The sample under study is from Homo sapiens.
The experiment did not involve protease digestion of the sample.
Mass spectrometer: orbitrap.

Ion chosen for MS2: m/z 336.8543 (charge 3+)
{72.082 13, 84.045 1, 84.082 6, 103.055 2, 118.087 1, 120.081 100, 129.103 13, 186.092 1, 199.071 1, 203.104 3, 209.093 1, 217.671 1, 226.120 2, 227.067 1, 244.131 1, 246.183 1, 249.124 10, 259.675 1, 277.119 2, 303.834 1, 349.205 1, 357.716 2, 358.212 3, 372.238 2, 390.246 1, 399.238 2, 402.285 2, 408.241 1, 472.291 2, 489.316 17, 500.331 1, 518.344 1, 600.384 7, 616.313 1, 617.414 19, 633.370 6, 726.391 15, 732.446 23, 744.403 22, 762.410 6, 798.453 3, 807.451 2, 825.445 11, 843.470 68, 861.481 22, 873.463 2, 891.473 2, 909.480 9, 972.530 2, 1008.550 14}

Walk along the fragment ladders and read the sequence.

With a charge of 3+, the precursor at m/z 336.8543 amounts to 1007.541 Da as a neutral molecule.

y ladder (C-terminus first), start = water + proton (19.018):
y1 118.087: +99.069 = V
y2 246.183: +128.096 = K
y3 402.285: +156.102 = R
y4 489.316: +87.031 = S
y5 617.414: +128.098 = K
y6 732.446: +115.032 = D
y7 861.481: +129.035 = E
End of the y ladder to MH+: 147.07 = F

Series: b; read from: N-terminus; start: a proton (1.007):
b2 277.119: +276.112 = possibly E + F
b ion 891.473: +614.354 = an unresolved gap
MH+ less water exceeds the last b ion by 99.06, corresponding to V

The matched sequence, FEDKSRKV, has a theoretical mass of 1007.540 Da.

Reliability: 0.99
Labelled peaks: 118.087 y_1, 246.183 y_2, 402.285 y_3, 489.316 y_4, 617.414 y_5, 732.446 y_6, 861.481 y_7, 277.119 b_2, 891.473 b_7, 472.291 y_4-NH3, 600.384 y_5-NH3, 357.716 y_6-H2O(2+), 358.212 y_6-NH3(2+), 843.470 y_7-H2O, 873.463 b_7-H2O, 249.124 a_2, 1008.550 precursor, 244.131 internal-DK, 372.238 internal-KSR, 500.331 internal-KSRK, 72.082 immonium V, 84.045 immonium E-H2O, 84.082 immonium K-NH3, 120.081 immonium F